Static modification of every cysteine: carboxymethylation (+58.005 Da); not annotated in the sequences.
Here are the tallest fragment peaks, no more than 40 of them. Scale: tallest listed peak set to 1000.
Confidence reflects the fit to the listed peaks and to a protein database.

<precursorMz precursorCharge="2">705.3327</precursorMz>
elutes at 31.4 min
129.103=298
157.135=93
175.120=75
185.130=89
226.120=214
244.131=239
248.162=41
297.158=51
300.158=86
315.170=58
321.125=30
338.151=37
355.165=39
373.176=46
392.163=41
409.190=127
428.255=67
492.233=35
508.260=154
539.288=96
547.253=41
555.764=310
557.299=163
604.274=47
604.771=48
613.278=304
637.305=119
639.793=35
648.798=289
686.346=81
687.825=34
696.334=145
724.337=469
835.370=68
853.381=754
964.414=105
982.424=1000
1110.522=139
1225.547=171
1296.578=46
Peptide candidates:
1. LADKEESEVAM(diox)R [90%]
Chemical formula: C56H96N16O24S
Calculated monoisotopic mass: 1408.6504 Da
Error: +0.3 ppm
Explained intensity: 89%
Bond coverage: 11 of 11
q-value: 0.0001
Measured neutral mass: 1408.651 Da
Order taken from the database: none
Assignments: y8 982.424 | y7 853.381 | y6 724.337 | y9++ 555.764 | y10++ 613.278 | y11++ 648.798 | internal DK 244.131 | y10 1225.547 | b5 557.299 | y4 508.260 | precursor-H2O++ 696.334 | y9 1110.522 | y3 409.190 | y5 637.305 | y8-H2O 964.414 | b5-H2O 539.288 | a2 157.135 | b2 185.130 | b3 300.158 | b6 686.346 | y1 175.120 | y7-H2O 835.370 | b4 428.255 | internal ADK 315.170 | y10-H2O++ isotope 604.771 | y10-H2O++ 604.274 | internal DKE 373.176 | y11 1296.578 | y9-NH3++ 547.253 | y3-NH3 392.163 | internal DKE-H2O 355.165 | y2 338.151 | y11-H2O++ 639.793 | y2-NH3 321.125

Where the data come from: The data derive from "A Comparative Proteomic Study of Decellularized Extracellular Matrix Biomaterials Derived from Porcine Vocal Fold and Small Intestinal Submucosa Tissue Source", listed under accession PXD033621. Species of origin: Sus scrofa. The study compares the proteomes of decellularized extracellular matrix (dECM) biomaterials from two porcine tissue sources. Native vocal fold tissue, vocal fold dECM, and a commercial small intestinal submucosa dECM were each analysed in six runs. The sample: material: small intestinal submucosa; treatment: decellularized (commercial). The peptides result from digestion with trypsin. MS instrument: Orbitrap Fusion.